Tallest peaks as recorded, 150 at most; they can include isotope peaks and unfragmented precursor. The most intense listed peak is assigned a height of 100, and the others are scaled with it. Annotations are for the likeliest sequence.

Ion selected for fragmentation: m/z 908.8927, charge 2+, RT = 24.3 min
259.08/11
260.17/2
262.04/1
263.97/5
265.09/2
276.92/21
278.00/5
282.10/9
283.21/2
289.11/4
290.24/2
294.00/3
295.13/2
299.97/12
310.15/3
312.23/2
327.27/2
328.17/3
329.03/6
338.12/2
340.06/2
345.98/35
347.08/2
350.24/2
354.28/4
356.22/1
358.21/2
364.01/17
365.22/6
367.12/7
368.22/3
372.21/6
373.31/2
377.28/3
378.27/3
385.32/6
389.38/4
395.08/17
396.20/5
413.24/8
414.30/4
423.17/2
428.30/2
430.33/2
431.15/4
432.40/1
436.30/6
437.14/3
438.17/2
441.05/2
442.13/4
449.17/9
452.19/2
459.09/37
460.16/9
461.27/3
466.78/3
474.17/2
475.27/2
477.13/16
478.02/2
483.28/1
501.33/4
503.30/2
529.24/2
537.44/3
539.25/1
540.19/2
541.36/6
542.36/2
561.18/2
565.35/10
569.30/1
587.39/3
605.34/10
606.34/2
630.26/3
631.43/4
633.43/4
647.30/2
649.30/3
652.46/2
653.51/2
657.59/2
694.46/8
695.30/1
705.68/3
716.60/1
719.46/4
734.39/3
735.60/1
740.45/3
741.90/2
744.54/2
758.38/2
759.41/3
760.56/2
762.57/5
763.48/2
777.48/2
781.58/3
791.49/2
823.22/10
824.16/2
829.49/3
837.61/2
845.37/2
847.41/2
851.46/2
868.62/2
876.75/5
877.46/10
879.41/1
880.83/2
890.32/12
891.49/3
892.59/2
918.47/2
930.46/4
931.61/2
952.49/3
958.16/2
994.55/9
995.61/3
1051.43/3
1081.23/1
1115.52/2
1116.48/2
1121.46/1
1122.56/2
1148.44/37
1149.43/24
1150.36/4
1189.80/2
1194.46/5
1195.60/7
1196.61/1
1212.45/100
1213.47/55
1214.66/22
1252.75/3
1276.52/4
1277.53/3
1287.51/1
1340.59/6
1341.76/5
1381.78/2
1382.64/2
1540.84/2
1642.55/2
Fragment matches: y3 (289.11); y4 (436.30); y5 (565.35); y6 (694.46); y7 (823.22); y9 (1115.52); y10 (1212.45); y11 (1340.59); b2 (276.92); b3 (364.01); b4 (477.13); b5 (605.34); b8 (994.55); b14 (1642.55); y10-H2O (1194.46); b2-H2O (259.08); b3-H2O (345.98); b4-H2O (459.09); b5-H2O (587.39); a4 (449.17); b4-H2O M+1 (460.16); b4 M+1 (478.02); b5 M+1 (606.34); y6 M+1 (695.30); y7 M+1 (824.16); b8 M+1 (995.61); y10 M+1 (1213.47); y11 M+1 (1341.76)
Best hit: M[Oxidation]ESLKPYEEEEM[Oxidation]GGR
Assignment confidence: 99%
Modifications: oxidation on M1 and oxidation on M12
Formula: C74H117N19O30S2
Calculated mass: 1815.7655 Da
Cleavages seen: 11 of 14
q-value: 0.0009
From protein: Spermatogenesis-associated protein 32 (Spata32, Q8C5V0)
Position in protein: 99-113
Species: Mus musculus
Precursor neutral mass: 1815.771 Da

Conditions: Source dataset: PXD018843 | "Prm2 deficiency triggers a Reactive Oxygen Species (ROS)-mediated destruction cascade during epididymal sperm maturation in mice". Source species: Mus musculus. The study asks how loss of protamine 2 causes secondary sperm defects in mice. Epididymal sperm proteomes of Prm2-deficient, heterozygous and wild-type males were compared by label-free quantitative proteomics. Sperm lysed in RIPA with DTT; SDS-PAGE, lanes cut into 12 fractions, in-gel tryptic digestion; nanoAcquity LC on HSS-T3 C18 column coupled to LTQ Orbitrap Elite; label-free quantification. Cleavage enzyme: trypsin. Instrument = LTQ Orbitrap Elite; fragmentation = CID. Fragments were measured at unit resolution, so match them within 0.5 m/z.